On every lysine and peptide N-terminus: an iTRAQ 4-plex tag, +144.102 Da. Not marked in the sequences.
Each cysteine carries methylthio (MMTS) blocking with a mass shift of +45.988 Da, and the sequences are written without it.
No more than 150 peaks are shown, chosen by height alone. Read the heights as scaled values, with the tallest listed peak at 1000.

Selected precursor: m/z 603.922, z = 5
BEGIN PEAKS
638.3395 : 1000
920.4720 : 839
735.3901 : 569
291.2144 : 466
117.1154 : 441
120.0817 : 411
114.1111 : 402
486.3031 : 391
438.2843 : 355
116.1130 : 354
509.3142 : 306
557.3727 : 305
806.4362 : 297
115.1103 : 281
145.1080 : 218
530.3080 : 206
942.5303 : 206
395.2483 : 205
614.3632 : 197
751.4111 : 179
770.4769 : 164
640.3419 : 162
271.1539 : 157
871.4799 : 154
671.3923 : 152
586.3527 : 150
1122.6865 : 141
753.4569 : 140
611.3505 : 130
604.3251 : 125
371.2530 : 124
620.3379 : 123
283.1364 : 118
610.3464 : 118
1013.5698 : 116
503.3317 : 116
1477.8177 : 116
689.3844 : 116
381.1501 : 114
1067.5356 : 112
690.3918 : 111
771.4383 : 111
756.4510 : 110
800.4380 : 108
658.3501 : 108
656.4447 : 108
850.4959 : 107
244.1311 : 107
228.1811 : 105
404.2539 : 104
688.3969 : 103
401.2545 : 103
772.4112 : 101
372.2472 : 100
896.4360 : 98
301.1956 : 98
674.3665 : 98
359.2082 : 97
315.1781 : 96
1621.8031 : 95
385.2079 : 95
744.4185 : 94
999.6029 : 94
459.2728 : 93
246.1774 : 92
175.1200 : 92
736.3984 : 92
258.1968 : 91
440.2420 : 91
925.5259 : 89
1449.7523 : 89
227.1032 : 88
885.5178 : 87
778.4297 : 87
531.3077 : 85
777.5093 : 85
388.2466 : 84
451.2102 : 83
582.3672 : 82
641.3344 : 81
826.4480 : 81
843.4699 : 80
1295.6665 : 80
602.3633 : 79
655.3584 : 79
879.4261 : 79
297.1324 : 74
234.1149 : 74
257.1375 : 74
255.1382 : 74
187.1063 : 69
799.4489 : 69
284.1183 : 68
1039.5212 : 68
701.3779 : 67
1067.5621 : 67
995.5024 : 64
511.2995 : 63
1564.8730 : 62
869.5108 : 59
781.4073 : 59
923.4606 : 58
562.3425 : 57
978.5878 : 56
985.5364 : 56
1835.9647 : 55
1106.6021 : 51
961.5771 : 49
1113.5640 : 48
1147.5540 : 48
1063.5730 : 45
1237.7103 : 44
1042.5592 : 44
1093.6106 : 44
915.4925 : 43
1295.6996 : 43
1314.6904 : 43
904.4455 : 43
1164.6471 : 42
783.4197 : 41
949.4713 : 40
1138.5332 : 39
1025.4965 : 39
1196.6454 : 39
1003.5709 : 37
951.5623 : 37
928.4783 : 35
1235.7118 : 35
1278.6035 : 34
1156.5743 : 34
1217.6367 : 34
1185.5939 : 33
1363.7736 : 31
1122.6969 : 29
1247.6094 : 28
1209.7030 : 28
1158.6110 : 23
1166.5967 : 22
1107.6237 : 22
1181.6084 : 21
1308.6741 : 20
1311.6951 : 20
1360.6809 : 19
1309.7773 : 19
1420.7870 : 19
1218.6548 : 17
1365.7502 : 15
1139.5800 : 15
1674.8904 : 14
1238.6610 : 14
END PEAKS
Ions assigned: y1+ +K (291.2144), y2+ +F (438.2843), y3+ +A (509.3142), y5+ +NQ (751.4111), y6+ +V (850.4959), y7+ +K (1122.6865), y8+ +D (1237.7103), y13+ (1564.8730), y16+ +DVG (1835.9647), b1+ +L (258.1968), b2+ +H (395.2483), b5+ +GGE (638.3395), b6+ +P (735.3901), b7+ +A (806.4362), b8+ +N (920.4720), b9+ +F (1067.5356), b11+ +LD (1295.6665), y8-H2O++ (610.3464), b5-H2O+ (620.3379), b11-NH3+ (1278.6035), b22-NH3++ (1181.6084), a7+ (778.4297), int HGGE (381.1501), int LDVG (385.2079), int AADK (530.3080), imm. F (120.0817), intact tag (145.1080), reporter (114.1111), reporter (115.1103), reporter (116.1130), reporter (117.1154), int AADK 13C (531.3077), b6+ 13C (736.3984)
Interpretation: LHGGEPANFLDVGGGAAADKVNQAFK
P(correct): 99%
Modifications: only the fixed ones; Intensity explained: 46%; Order not fixed by the main ion series: G3-E5, V12-G13, G14-A18, N22-Q23

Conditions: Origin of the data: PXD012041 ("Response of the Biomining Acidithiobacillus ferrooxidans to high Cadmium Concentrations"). Derived from Acidithiobacillus ferrooxidans ATCC 53993. Sample details: strain: ATCC 53993; material: cells; itraq mix: control (114), adapted to 100 mM CdSO4 (115), 60 min shock in 75 mM CdSO4 (116). Enzyme: trypsin. MS used: TripleTOF 5600.